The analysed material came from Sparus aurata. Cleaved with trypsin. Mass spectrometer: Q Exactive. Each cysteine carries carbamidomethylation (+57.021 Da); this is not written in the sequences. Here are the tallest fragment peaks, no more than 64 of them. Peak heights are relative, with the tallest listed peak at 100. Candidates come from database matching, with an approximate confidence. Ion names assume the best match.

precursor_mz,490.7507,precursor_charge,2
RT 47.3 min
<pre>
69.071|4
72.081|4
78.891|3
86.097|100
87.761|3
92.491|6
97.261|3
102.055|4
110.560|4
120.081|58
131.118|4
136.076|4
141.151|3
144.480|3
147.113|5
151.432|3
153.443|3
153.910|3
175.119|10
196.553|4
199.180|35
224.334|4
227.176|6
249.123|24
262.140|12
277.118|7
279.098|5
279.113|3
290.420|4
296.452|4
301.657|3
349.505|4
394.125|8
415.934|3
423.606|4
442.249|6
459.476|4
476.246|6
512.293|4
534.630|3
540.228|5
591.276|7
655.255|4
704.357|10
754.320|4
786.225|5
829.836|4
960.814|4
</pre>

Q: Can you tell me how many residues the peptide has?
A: Peptide length = 8 residues.

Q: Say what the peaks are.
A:
| m/z | ion |
|---|---|
| 72.08 | imm V |
| 86.10 | imm L/I |
| 136.08 | imm Y |
| 147.11 | y1 |
| 199.18 | a2 |
| 227.18 | b2 |
| 262.14 | y2 |
| 279.10 | DY internal |
| 394.13 | DYD internal |
| 540.23 | y4 |
| 655.26 | y5 |
| 754.32 | y6 |

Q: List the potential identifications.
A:
* ILVDYDDK (confidence 0.99)

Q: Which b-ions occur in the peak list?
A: b2.

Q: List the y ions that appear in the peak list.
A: y1, y2, y4, y5 and y6.

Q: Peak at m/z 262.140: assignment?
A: What appears at m/z 262.140 is y2, namely the last 2 residues (DK), charge 1+.